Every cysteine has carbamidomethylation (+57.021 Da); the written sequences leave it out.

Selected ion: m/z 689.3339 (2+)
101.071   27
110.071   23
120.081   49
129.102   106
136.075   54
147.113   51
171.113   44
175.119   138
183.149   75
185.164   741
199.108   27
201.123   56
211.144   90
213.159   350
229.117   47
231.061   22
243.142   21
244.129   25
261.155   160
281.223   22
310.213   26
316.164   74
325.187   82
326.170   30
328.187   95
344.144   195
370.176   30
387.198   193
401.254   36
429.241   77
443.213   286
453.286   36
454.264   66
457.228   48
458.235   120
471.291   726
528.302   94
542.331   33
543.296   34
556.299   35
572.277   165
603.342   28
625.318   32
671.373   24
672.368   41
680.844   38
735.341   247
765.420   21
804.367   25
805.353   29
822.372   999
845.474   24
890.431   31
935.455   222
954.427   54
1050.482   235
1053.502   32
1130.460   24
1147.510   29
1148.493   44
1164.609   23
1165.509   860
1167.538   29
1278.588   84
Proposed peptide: VLDDISYNAPDR
Confidence: 0.99
Modifications: none
Elemental formula: C59H92N16O22
Calculated mass: 1376.6572 Da
Precursor mass error: -2.9 ppm
Explained intensity: 70%
Bond coverage: 10 of 11
Neutral mass: 1376.653 Da
Matched peaks: y1 +R 175.119; y3 +PD 387.198; y4 +A 458.235; y5 +N 572.277; y6 +Y 735.341; y7 +S 822.372; y8 +I 935.455; y9 +D 1050.482; y10 +D 1165.509; y11 +L 1278.588; b2 +VL 213.159; b3 +D 328.187; b4 +D 443.213; b5 +I 556.299; y7-H2O 804.367; y7-NH3 805.353; y10-NH3 1148.493; b6-H2O 625.318; a2 185.164; a5 528.302; IS internal 201.123; LD internal 229.117; DD internal 231.061; LDD internal 344.144; LDDI internal 457.228; Y immonium 136.075

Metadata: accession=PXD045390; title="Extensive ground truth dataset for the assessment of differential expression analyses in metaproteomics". Protein digestion was performed with trypsin. Tandem mass spectra were obtained on Orbitrap Exploris 480 by means of HCD fragmentation.